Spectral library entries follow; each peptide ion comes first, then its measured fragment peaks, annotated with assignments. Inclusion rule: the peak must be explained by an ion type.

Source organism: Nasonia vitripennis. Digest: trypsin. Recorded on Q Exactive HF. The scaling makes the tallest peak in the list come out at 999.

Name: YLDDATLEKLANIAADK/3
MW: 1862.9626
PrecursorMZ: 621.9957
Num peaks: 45
129.102 219 y1-18
130.086 52 y1-17
136.075 999 imm Y
147.113 131 y1
187.144 175 int TL-28
201.123 58 int LD-28
203.065 15 int DD-28
215.139 83 int TL
228.134 28 int NI
229.118 43 int LD
231.060 37 int DD
240.133 42 int EK-18
243.133 32 int LE
249.159 653 a2
258.145 16 int EK
262.139 110 y2
277.154 107 b2
299.171 29 int LAN
302.097 51 int DDA
333.174 98 y3
344.142 16 int LDD
403.142 66 int DDAT
404.212 101 y4
472.281 16 y9^2
517.298 40 y5
593.339 46 y11^2
613.336 34 y6-18
614.317 41 y6-17
631.339 74 y6
643.867 63 y12^2
679.390 70 y13^2
679.887 77 y13^2 13C
702.376 149 y7
728.381 15 y14-17^2
736.900 89 y14^2
737.396 103 y14^2 13C
785.901 38 y15-17^2
794.413 416 y15^2
815.463 157 y8
842.451 16 y16-17^2
850.954 149 y16^2
943.554 135 y9
1072.600 126 y10
1185.684 69 y11
1286.716 18 y12
Chance of being right: 99%

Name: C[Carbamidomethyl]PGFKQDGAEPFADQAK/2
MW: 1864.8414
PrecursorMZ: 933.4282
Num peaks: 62
129.102 350 y1-18
130.086 68 y1-17
147.112 103 y1
200.139 34 y2-18
218.149 214 y2
230.094 37 a2
244.092 26 int QD
245.128 33 int PF
258.091 100 b2
276.170 26 int FK
315.110 290 b3
328.196 132 y3-18
329.180 183 y3-17
346.208 271 y3
430.241 30 int PGFK
431.193 163 int PFAD
434.187 252 a4
461.237 260 y4
462.177 224 b4
532.272 181 y5
559.247 80 int PFADQ
573.253 30 b5-17
590.278 148 b5
594.261 27 b11^2
630.289 73 y12-17^2
679.336 36 y6
700.321 36 b6-18
701.308 89 b6-17
702.839 58 y13^2
718.332 65 b6
758.373 33 y7-18
759.365 33 y7-17
760.827 32 b14^2
776.392 999 y7
804.884 195 y15^2
815.352 34 b7-18
816.339 99 b7-17
824.848 25 b15^2
833.364 227 b7
853.409 142 y16^2
860.377 65 b16^2
887.416 75 y8-18
905.438 154 y8
924.429 462 precursor-18^2
924.919 899 precursor-17^2
943.408 25 b9-18
961.425 110 b9
976.465 38 y9
1033.494 379 y10
1072.456 82 b10-18
1073.448 123 b10-17
1090.458 450 b10
1148.520 301 y11
1258.561 75 y12-18
1259.556 248 y12-17
1276.572 240 y12
1404.670 245 y13
1503.623 31 b14-17
1520.646 138 b14
1551.736 67 y14
1608.756 78 y15
1648.686 24 b15
Chance of being right: 99%

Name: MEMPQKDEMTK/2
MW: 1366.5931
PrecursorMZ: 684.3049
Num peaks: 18
101.071 57 imm Q
104.053 244 imm M
129.102 781 y1-18
130.086 218 y1-17
147.112 444 y1
226.118 86 int PQ
233.095 391 a2
248.160 101 y2
261.090 999 b2
379.200 63 y3
488.741 593 y8^2
554.264 532 y9^2
675.796 62 precursor-17^2
729.321 79 int PQKDEM
751.364 177 y6
958.457 59 y8-18
976.476 846 y8
1107.517 208 y9
Chance of being right: 99%

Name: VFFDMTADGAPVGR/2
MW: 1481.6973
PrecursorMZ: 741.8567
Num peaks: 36
104.053 64 imm M
120.081 999 imm F
169.133 22 int PV-28
173.091 16 int TA
175.120 71 y1
197.128 14 int PV
205.098 45 int MT-28
219.149 867 a2
232.140 101 y2
233.095 41 int MT
235.107 42 int FD-28
247.075 15 int DM
247.144 680 b2
263.102 134 int FD
267.149 78 int FF-28
295.142 59 int FF
394.140 55 int FDM
394.207 21 b3
410.170 230 int FFD
411.234 80 y4-17
428.261 520 y4
478.734 16 y10-18^2
495.188 46 int FDMT
499.298 94 y5
509.237 144 b4
556.319 787 y6
671.345 488 y7
825.416 14 y9-18
843.431 836 y9
974.472 385 y10
1071.484 54 y11-18
1089.497 536 y11
1218.547 44 y12-18
1219.560 45 y12-18 13C
1236.566 609 y12
1383.626 39 y13
Chance of being right: 99%

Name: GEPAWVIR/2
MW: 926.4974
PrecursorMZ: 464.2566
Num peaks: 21
70.066 445 imm P
72.081 223 imm V
84.045 62 imm E-18
86.097 999 imm L/I
102.055 83 imm E
112.087 14 imm R-17
141.102 179 int PA-28
158.092 16 y1-17
159.076 250 a2
159.091 126 imm W
169.097 205 int PA
175.118 152 y1
187.070 144 b2
288.204 56 y2
355.176 45 int PAW
371.223 396 y6^2
387.272 78 y3
454.244 30 int PAWV
573.351 297 y4
644.386 207 y5
741.440 198 y6
Chance of being right: 99%